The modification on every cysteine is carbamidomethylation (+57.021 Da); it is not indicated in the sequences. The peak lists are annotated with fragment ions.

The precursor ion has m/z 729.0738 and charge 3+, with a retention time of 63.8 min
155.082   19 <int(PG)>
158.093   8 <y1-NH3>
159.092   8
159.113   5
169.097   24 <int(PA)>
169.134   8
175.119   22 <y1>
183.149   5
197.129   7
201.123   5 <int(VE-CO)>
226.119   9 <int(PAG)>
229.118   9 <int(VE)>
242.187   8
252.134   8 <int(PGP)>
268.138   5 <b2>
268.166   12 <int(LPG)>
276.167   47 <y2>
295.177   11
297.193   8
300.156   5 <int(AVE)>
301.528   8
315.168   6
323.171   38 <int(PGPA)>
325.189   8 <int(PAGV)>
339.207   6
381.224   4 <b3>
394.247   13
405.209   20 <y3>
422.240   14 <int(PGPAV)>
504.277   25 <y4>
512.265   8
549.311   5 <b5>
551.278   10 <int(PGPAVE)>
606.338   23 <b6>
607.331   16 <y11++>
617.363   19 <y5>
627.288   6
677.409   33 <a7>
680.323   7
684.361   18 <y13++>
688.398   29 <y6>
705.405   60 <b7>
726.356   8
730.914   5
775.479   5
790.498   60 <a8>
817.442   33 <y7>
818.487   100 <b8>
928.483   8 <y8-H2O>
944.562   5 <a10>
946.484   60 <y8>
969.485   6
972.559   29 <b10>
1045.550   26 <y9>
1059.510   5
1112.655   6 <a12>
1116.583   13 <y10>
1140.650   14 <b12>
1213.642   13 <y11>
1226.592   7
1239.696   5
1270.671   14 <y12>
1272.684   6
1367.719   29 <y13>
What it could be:
#1 (-17.03)-QRIPAGVLPGPAVEEALVETR (confidence 99%)
Formula: C97H161N27O30; Mass error: +4.3 ppm; Explained intensity: 85%; Cleavages seen: 18 of 20; Measured neutral mass: 2184.200 Da

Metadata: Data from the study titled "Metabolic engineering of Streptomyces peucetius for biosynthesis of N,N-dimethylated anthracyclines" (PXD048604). Sample origin: Streptomyces peucetius subsp. caesius. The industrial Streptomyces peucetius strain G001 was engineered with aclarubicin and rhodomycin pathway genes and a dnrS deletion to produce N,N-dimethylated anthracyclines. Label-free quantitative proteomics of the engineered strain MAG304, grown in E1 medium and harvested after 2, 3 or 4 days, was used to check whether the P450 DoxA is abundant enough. Peptides were generated by digestion with trypsin. Measured on Q Exactive HF (HCD).